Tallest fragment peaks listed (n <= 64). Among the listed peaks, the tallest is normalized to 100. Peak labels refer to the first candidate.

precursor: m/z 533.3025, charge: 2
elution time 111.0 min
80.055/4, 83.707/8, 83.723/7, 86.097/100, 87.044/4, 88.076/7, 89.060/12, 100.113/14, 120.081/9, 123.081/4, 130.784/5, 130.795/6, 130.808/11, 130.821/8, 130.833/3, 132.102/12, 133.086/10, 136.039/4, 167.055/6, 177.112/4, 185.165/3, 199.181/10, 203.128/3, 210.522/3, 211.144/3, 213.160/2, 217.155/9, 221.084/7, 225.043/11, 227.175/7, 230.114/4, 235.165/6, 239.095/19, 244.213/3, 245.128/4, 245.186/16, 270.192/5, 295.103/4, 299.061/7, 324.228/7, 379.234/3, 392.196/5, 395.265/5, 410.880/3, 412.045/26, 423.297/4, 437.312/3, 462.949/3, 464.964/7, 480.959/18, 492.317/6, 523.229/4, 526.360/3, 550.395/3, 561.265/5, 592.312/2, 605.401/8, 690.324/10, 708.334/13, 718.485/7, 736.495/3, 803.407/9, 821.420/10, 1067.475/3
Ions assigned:
ion	m/z
y1 +L	132.102
y2 +L	245.186
b2 +TQ	230.114
b5 +SPF	561.265
b6 +F	708.334
b7 +L	821.420
y2-H2O	227.175
b6-H2O	690.324
b7-H2O	803.407
int. PFF	392.196
L/I immonium	86.097
F immonium	120.081
Best match: TQSPFFLLL
Probability: 0.98
PTMs: none | Elemental formula: C53H80N10O13 | Precursor error: -0.2 ppm | Share of listed intensity explained: 37% | Backbone bonds with an ion: 5 of 8 | Measured neutral mass: 1064.590 Da

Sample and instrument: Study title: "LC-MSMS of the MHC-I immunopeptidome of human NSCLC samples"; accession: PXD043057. The sample was sourced from Homo sapiens. Conditions of this sample: material: lung tumor tissue; clinical group: non-small cell lung carcinoma; extract: MHC class I immunoprecipitation (W6/32), eluted peptides. Protease: none. The measurements were made on orbitrap.